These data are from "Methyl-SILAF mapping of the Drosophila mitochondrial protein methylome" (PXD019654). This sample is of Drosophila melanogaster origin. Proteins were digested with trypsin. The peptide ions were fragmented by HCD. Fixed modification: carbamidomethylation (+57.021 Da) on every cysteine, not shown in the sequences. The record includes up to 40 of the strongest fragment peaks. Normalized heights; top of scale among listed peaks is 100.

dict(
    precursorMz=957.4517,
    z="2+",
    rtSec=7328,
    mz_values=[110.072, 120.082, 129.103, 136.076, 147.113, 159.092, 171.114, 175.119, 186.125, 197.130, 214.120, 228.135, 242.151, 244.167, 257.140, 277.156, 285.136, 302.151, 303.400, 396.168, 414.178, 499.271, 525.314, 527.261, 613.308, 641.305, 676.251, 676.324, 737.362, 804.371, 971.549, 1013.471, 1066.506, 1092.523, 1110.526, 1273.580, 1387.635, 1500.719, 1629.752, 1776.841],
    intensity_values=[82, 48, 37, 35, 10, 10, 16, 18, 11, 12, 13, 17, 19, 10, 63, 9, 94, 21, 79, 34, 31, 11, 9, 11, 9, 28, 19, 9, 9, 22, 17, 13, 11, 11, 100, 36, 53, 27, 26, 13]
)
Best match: HFEINYPFEEFQTGR (prob. 99%)
Mods: none
Theoretical neutral mass: 1912.8744 Da
Explained intensity: 72%
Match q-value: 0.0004
Order not fixed by the main ion series: F8-E9, E10-G14
Interpreted peaks: 1110.53 y9, 285.14 b2, 110.07 immonium H, 257.14 a2, 1387.64 y11, 120.08 immonium F, 1273.58 y10, 136.08 immonium Y, 396.17 b3-H2O, 414.18 b3, 641.31 b5, 1500.72 y12, 1629.75 y13, 804.37 b6, 175.12 y1, 228.14 internal IN, 1776.84 y14, 1013.47 y8, 527.26 b4, 499.27 a4, 1092.52 y9-H2O, 737.36 y6, 613.31 a5